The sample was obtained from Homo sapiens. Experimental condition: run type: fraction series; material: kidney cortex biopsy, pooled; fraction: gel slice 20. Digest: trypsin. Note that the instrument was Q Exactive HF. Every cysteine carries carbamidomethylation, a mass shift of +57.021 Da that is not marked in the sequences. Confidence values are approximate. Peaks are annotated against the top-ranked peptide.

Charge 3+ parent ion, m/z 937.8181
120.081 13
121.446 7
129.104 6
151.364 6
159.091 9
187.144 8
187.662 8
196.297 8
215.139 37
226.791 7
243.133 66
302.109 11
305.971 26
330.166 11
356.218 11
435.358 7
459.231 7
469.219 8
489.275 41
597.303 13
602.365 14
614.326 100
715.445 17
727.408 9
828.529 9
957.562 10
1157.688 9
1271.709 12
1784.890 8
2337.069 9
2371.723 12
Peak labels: y(5) at 489.275 | y(6) at 602.365 | y(7) at 715.445 | y(8) at 828.529 | y(9) at 957.562 | y(11) at 1157.688 | b(2) at 243.133 | b(3) at 356.218 | a(2) at 215.139 | internal SLE at 330.166 | immonium F at 120.081
Candidates, best first:
1. IELFCTEYQNNKNSLEILLGSIGR (prob. 90%)
PTMs: only the fixed ones; Formula: C123H199N33O40S; Mass error: +1.8 ppm; Bond coverage: 8 of 23; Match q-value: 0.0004; Source protein: COMM domain-containing protein 3 (COMMD3, Q9UBI1); Residues: 97-120; Protein's organism: Homo sapiens; Neutral mass: 2810.432 Da